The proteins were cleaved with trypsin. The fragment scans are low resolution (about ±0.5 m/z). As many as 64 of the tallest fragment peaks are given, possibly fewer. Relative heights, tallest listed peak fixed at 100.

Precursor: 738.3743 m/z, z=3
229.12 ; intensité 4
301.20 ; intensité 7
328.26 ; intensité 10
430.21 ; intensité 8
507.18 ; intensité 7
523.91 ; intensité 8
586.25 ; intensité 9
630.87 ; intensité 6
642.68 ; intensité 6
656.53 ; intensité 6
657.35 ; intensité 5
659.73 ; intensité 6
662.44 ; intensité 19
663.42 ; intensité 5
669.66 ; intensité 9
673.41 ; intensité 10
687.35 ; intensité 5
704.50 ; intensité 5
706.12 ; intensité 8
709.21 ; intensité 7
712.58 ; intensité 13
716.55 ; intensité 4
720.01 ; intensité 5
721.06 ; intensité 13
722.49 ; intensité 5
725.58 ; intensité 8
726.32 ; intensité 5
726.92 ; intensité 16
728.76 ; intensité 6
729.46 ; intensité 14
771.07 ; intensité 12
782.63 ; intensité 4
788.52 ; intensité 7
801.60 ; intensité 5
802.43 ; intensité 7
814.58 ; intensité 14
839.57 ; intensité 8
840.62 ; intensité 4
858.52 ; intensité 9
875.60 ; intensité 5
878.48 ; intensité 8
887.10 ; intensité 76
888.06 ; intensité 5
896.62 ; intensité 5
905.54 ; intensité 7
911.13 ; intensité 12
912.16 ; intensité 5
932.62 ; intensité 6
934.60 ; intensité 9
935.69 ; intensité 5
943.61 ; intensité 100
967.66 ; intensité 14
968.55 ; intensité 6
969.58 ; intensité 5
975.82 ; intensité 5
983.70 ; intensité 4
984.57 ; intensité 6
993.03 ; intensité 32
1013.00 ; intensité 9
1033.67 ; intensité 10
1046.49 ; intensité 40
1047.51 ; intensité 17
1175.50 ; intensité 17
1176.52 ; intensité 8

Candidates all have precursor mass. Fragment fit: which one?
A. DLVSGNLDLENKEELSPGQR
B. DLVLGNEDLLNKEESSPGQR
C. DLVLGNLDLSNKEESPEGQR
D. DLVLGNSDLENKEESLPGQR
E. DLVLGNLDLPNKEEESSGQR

The answer is C. Matching b and y ions: 8 for A, 12 for B, 17 for C, 10 for D and 12 for E.

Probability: 99%
Fragment assignments:
- 229.12: b2
- 328.26: b3
- 586.25: y5
- 630.87: y11^2+
- 662.44: y18^3+
- 673.41: y6
- 687.35: y12^2+
- 725.58: b7
- 771.07: b14^2+
- 801.60: y14^2+
- 802.43: y7
- 814.58: b15^2+
- 858.52: y15^2+
- 887.10: y16^2+
- 934.60: y17-H2O^2+
- 943.61: y17^2+
- 993.03: y18^2+